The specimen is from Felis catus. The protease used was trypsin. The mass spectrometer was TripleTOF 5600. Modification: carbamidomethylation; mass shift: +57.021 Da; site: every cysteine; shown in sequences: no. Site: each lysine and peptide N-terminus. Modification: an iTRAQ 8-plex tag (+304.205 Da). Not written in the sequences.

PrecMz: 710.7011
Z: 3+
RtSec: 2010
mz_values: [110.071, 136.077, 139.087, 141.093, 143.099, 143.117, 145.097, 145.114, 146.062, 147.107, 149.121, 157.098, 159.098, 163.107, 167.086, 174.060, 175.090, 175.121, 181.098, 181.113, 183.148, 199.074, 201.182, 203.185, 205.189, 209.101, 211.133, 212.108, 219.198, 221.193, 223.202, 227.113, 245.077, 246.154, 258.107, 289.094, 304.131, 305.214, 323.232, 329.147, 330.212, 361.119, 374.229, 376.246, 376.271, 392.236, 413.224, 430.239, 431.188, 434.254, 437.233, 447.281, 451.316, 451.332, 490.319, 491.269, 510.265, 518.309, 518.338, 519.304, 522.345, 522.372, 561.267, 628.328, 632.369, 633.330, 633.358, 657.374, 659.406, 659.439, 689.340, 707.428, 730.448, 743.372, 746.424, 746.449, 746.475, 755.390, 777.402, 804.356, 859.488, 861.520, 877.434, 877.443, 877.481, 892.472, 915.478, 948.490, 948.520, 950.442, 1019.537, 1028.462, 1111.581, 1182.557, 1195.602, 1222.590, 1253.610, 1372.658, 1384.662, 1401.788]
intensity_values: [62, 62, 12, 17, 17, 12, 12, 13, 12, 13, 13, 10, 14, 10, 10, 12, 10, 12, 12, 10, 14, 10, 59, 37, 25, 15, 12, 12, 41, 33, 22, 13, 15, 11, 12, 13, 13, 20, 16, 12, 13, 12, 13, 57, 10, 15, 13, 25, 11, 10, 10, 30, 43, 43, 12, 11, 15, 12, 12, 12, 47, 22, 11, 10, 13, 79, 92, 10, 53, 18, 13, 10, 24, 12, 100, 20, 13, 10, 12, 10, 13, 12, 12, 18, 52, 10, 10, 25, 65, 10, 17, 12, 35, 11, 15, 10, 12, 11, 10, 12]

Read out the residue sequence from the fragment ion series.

Precursor m/z 710.7011, charge 3+, neutral mass 2129.081 Da.

y series, C-terminal end first, starting from the mass of water plus a proton (19.018):
y1 451.316: +432.298 = K(+304.21)
y2 522.345: +71.029 = A
y3 659.406: +137.061 = H
y4 730.448: +71.042 = A
y5 859.488: +129.040 = E
y6 1019.537: +160.049 = C(+57.02)
y 1384.662: +365.125 = a stretch that the mass alone does not identify
The last y ion falls 745.43 short of MH+, which corresponds to a stretch that the mass alone does not identify

Beginning at a proton (1.007), read the b ions from the N-terminus:
b1 376.246: +375.239 = A with the terminal +304.21
b2 447.281: +71.035 = A
b 633.358: +186.077 = a gap that may be W, or A + D, or E + G (this step gives no order)
b 746.424: +113.066 = L/I
b 877.481: +131.057 = M
b 948.520: +71.039 = A
b 1111.581: +163.061 = Y

From these steps alone: AA(186.077 Da)LMAYCEAHAK. Read L as L or I.

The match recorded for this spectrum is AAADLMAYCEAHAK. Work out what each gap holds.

- AD: calculated 186.064, observed 186.077
Whole peptide: calculated 2129.086 Da, measured 2129.081.

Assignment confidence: 99%
Assignments:
y1: 451.316
y2: 522.345
y3: 659.406
y3(2+): 330.212
y4: 730.448
y5: 859.488
y6: 1019.537
y6(2+): 510.265
y8: 1253.610
y9: 1384.662
b1: 376.246
b2: 447.281
b4: 633.358
b5: 746.424
b6: 877.481
b7: 948.520
b8: 1111.581
int. AAD: 258.107
int. CEA: 361.119
immonium H: 110.071
immonium Y: 136.077